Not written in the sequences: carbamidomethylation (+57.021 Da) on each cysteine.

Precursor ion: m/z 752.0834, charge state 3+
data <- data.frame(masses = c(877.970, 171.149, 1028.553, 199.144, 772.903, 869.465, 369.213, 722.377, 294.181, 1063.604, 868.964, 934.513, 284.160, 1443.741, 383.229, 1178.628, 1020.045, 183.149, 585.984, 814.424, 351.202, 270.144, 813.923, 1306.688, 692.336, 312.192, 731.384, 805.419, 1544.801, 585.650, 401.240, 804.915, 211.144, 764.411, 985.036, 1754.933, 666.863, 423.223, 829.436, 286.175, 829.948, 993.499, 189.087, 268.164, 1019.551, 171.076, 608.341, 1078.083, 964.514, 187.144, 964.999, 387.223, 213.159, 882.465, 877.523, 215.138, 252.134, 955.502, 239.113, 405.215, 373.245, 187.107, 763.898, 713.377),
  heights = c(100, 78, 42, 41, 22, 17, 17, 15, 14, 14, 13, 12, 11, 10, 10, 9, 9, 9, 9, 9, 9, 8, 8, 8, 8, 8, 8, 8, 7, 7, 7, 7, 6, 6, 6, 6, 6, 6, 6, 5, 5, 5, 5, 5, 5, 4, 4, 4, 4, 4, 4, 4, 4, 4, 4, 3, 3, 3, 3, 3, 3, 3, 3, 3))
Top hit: VVSTLPITHQDWLRGKEFK
Assignment confidence: very strong
Theoretical neutral mass: 2253.2270 Da; Measured neutral mass: 2253.228 Da; Order not shown by the fragments: L13-R14, G15-K16, F18-K19
Assigned peaks: 877.970 -> y14++, 171.149 -> a2, 1028.553 -> y17++, 199.144 -> b2, 772.903 -> y12++, 869.465 -> y14-H2O++ M+1, 369.213 -> b4-H2O, 722.377 -> y11++, 294.181 -> y2, 1063.604 -> y8, 868.964 -> y14-H2O++, 934.513 -> y15++, 1443.741 -> y11, 1178.628 -> y9, 1020.045 -> y17-NH3++, 183.149 -> internal LP-CO, 1306.688 -> y10, 692.336 -> internal PITHQD, 312.192 -> internal TLP, 1544.801 -> y12, 401.240 -> internal VSTL, 211.144 -> internal LP, 985.036 -> y16++, 1754.933 -> y14, 423.223 -> y3, 829.436 -> y13++, 286.175 -> b3, 189.087 -> internal ST, 268.164 -> b3-H2O, 1019.551 -> y17-H2O++, 171.076 -> internal ST-H2O, 608.341 -> y5, 1078.083 -> y18++, 187.144 -> internal TL-CO, 387.223 -> b4, 877.523 -> y7, 215.138 -> internal TL, 239.113 -> internal TH, 405.215 -> y3-H2O, 187.107 -> internal VS, 763.898 -> y12-H2O++, 713.377 -> y11-H2O++

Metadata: Source organism: Mus musculus. Recorded for this sample: strain: C57BL/6; material: forebrain; time: postnatal day 0; genotype: Mettl14 conditional knockout (Nestin-Cre); treatment: Ythdf2 antibody pull-down; extract: co-immunoprecipitation, in-gel digest. Proteolytic enzyme: trypsin. MS/MS on Q Exactive Plus, fragmentation by HCD.